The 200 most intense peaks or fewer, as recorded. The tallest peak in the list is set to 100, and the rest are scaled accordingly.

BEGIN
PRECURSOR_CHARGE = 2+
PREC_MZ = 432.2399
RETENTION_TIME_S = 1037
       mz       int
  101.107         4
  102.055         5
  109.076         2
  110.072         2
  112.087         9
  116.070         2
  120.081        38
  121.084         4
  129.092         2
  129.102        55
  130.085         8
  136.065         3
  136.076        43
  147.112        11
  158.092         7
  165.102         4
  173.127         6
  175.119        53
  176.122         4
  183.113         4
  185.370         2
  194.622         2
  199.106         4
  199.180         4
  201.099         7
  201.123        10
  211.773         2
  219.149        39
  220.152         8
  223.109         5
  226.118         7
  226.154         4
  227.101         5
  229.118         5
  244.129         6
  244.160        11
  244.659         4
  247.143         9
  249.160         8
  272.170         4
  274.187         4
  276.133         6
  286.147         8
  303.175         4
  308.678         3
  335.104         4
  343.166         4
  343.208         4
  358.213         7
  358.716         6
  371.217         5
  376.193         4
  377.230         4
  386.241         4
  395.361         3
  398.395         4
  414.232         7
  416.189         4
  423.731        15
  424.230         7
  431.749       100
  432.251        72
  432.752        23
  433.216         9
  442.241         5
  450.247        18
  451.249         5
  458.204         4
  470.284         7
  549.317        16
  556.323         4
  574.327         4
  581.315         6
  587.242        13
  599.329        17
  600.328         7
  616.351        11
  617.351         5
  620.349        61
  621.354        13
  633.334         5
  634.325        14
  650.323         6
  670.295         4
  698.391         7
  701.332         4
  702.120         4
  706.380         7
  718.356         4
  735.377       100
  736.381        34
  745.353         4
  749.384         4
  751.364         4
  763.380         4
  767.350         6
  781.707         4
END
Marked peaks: 175.12: y1, 303.18: y2, 450.25: y3, 549.32: y4, 620.35: y5, 735.38: y6, 244.13: b2, 414.23: b4, 158.09: y1-NH3, 286.15: y2-NH3, 718.36: y6-NH3, 226.12: b2-H2O, 227.10: b2-NH3, 199.11: b4-NH3 2+, 101.11: a1, 386.24: a4, 423.73: prec-NH3 2+, 219.15: VF-CO internal, 247.14: VF internal, 276.13: FQ internal, 112.09: imm(R-NH3), 120.08: imm(F), 121.08: imm(F) iso1, 176.12: y1 iso1, 220.15: VF-CO internal iso1, 424.23: prec-NH3 2+ iso1, 451.25: y3 iso1, 621.35: y5 iso1, 736.38: y6 iso1
Ranking:
1) KDAVFQR | 99%
Modified residues: none
Elemental formula: C38H62N12O11
Calculated monoisotopic mass: 862.4661 Da
Mass error: -1.0 ppm
Measured neutral mass: 862.465 Da
Order not shown by the fragments: none

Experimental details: Recorded for this sample: run type: standard. Spectra were acquired by HCD fragmentation. No biological sample was used; the peptides were synthesised.